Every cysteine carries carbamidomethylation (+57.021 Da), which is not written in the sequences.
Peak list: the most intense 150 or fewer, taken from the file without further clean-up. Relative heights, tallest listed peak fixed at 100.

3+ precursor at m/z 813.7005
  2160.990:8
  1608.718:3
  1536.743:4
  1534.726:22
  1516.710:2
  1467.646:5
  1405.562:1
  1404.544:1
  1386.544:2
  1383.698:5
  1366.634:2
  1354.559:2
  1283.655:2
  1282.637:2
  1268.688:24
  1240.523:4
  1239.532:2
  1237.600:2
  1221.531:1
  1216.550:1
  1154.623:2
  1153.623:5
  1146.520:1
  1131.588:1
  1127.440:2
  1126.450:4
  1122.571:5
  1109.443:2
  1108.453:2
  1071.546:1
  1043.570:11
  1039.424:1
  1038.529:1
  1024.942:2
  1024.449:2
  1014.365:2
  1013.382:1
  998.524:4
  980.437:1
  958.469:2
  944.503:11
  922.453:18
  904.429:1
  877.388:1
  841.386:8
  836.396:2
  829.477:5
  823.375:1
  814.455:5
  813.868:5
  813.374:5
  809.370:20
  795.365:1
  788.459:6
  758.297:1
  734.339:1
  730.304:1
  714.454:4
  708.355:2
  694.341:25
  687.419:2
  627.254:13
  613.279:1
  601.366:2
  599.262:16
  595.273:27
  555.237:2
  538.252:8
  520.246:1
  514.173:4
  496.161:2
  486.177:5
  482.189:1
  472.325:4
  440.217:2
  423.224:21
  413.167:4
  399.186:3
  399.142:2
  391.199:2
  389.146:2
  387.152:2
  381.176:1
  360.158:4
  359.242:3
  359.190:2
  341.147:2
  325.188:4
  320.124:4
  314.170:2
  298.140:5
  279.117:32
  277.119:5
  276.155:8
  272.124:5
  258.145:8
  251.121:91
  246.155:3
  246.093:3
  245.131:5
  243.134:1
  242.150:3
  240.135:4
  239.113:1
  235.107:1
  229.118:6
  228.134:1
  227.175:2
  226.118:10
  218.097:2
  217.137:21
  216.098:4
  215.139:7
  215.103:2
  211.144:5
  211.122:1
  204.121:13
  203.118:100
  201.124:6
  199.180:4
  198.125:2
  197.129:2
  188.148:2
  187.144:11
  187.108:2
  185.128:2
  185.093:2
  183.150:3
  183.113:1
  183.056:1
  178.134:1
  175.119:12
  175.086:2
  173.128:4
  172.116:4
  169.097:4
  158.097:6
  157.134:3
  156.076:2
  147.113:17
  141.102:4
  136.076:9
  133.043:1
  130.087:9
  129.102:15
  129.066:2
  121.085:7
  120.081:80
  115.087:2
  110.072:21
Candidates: {"FMIDCTHPAEDSILDVGN(deam)FEK": "99%"}
Mods: deamidation on N18; Error: +1.1 ppm; Matched intensity: 55%; Bonds covered: 17 of 20; Protein match: Large ribosomal subunit protein eL22 (LOC118264645, Q962T6); Position in protein: 41-61; Organism: Spodoptera frugiperda; Neutral mass: 2438.080 Da; Stretches of unproven order: D4-T6, P8-A9
Annotated peaks: 147.113 [y1], 276.155 [y2], 423.224 [y3], 538.252 [y4], 595.273 [y5], 298.140 [y5(2+)], 694.341 [y6], 809.370 [y7], 922.453 [y8], 1122.571 [y10], 1237.600 [y11], 1366.634 [y12], 1534.726 [y14], 836.396 [y15(2+)], 1024.449 [y18(2+)], 2160.990 [y19], 1146.520 [y20(2+)], 279.117 [b2], 1404.544 [b12], 129.102 [y1-H2O], 130.087 [y1-NH3], 258.145 [y2-H2O], 520.246 [y4-H2O], 1516.710 [y14-H2O], 1386.544 [b12-H2O], 251.121 [a2], 141.102 [internal PA-CO], 169.097 [internal PA], 173.128 [internal SI-CO], 183.113 [internal SI-H2O], 187.108 [internal DV-CO], 199.180 [internal IL-CO], 201.124 [internal SI], 215.103 [internal DV], 217.137 [internal MI-CO], 227.175 [internal IL], 229.118 [internal ID], 239.113 [internal TH], 245.131 [internal MI], 272.124 [internal DVG], 277.119 [internal FE], 320.124 [internal GN(deam)F], 360.158 [internal MID], 387.152 [internal DVGN(deam)], 399.142 [internal CTH], 413.167 [internal PAED], 514.173 [internal DCTH], 110.072 [imm H], 120.081 [imm F], 133.043 [imm C(cam)], 121.085 [imm F iso1], 1024.942 [y18(2+) iso1]

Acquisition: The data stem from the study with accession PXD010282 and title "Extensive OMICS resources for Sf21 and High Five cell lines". Organisms in this study: Spodoptera frugiperda and Trichoplusia ni. Conditions of this sample: strain: Sf21; material: cells; extract: tryptic peptides, high pH reversed-phase prefractionated; method: MaxQuant Andromeda peak list, HCD FTMS. Digestion of the proteins employed trypsin. Fragments with a clear isotope pattern were recalculated as singly charged ions.